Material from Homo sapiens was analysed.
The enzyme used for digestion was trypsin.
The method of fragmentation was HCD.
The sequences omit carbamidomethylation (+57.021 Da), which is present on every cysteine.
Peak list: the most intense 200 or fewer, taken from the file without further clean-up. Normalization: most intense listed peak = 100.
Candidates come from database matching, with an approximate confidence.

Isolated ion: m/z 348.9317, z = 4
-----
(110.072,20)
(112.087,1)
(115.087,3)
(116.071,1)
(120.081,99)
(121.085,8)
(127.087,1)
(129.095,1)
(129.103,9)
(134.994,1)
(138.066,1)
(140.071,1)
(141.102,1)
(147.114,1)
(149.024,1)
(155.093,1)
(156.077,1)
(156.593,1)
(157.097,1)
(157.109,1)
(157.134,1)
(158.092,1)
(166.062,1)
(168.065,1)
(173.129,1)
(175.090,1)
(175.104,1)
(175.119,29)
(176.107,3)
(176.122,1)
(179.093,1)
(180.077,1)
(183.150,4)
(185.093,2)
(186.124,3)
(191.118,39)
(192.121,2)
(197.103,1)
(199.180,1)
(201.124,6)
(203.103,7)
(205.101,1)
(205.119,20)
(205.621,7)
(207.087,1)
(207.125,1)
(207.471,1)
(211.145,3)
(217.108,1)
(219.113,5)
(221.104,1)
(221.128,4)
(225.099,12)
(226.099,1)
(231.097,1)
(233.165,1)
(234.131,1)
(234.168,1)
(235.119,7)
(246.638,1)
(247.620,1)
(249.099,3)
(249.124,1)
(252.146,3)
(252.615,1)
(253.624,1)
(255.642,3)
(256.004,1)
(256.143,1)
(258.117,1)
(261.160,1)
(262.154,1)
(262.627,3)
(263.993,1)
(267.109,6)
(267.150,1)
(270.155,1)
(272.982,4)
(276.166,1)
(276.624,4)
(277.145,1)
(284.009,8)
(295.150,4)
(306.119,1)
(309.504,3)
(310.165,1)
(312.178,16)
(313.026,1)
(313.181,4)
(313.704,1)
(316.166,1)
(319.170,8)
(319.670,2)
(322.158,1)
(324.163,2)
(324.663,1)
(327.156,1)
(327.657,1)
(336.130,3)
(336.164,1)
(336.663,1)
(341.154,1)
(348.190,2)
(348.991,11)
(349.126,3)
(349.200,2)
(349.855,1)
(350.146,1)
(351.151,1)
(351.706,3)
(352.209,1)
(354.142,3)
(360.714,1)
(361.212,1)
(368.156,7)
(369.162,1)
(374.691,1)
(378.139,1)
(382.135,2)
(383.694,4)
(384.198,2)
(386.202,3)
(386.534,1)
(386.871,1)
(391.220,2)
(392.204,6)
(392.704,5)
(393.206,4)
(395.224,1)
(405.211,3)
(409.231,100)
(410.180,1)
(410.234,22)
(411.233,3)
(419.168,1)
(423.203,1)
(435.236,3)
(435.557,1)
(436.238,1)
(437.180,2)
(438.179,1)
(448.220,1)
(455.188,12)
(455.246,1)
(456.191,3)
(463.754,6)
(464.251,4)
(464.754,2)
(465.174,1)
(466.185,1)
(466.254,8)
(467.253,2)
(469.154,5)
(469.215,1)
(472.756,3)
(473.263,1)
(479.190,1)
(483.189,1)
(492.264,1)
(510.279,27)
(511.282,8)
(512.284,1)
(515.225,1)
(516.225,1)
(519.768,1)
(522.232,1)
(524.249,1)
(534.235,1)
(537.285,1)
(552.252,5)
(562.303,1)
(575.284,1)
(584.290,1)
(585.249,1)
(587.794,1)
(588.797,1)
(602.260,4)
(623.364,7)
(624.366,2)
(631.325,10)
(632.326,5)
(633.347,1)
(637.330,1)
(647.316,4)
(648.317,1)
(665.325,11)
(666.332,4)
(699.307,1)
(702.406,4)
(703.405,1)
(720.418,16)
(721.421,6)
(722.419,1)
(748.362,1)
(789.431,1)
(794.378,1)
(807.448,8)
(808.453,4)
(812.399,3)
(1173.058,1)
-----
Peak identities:
y1 +R	175.12
y2 +H	312.18
y2++	156.59
y3 +P	409.23
y3++	205.12
y4 +T	510.28
y4++	255.64
y5 +L	623.36
y6 +P	720.42
y6++	360.71
y7 +S	807.45
y8++ +H	472.76
y10+++ +TE	392.20
b2 +AF	219.11
y1-H2O	157.11
y1-NH3	158.09
y2-NH3	295.15
y3-H2O	391.22
y4-H2O	492.26
y4-H2O++	246.64
y6-H2O	702.41
y6-H2O++	351.71
y7-H2O	789.43
y7-H2O++	395.22
y8-H2O++	463.75
a2	191.12
int(SP-CO)	157.10
int(PL-CO)	183.15
int(SP)	185.09
int(HS-CO)	197.10
int(TE-CO)	203.10
int(HS-H2O)	207.09
int(PH-CO)	207.13
int(PL)	211.15
int(FT-CO)	221.13
int(HS)	225.10
int(TE)	231.10
int(PH)	235.12
int(EH-H2O)	249.10
int(FT)	249.12
int(EH)	267.11
int(EHS-H2O)	336.13
int(TPH)	336.16
int(TEH-H2O)	350.15
int(EHS)	354.14
int(TEH)	368.16
int(HSPL)	435.24
int(TEHS)	455.19
int(FTEH)	515.23
imm(H)	110.07
imm(R-NH3)	112.09
imm(F)	120.08
imm(F) isotope	121.09
y1 isotope	176.12
a2 isotope	192.12
y3++ isotope	205.62
int(HS) isotope	226.10
y4++ isotope	256.14
y2 isotope	313.18
y6-H2O++ isotope	352.21
y6++ isotope	361.21
int(TEH) isotope	369.16
y3 isotope	410.23
y3 2nd isotope	411.23
int(HSPL) isotope	436.24
int(TEHS) isotope	456.19
y8-H2O++ isotope	464.25
y8-H2O++ 2nd isotope	464.75
y8++ isotope	473.26
y4 isotope	511.28
y4 2nd isotope	512.28
y5 isotope	624.37
y6-H2O isotope	703.41
y6 isotope	721.42
y6 2nd isotope	722.42
y7 isotope	808.45
Top candidate: AFTEHSPLTPHR
Posterior probability: 99%
Runners-up: none in contention
Elemental formula: C62H93N19O18
Calculated monoisotopic mass: 1391.6946 Da
Precursor mass error: +2.2 ppm
From protein: Ciliary neurotrophic factor (CNTF, P26441)
Species: Homo sapiens
Observed mass: 1391.698 Da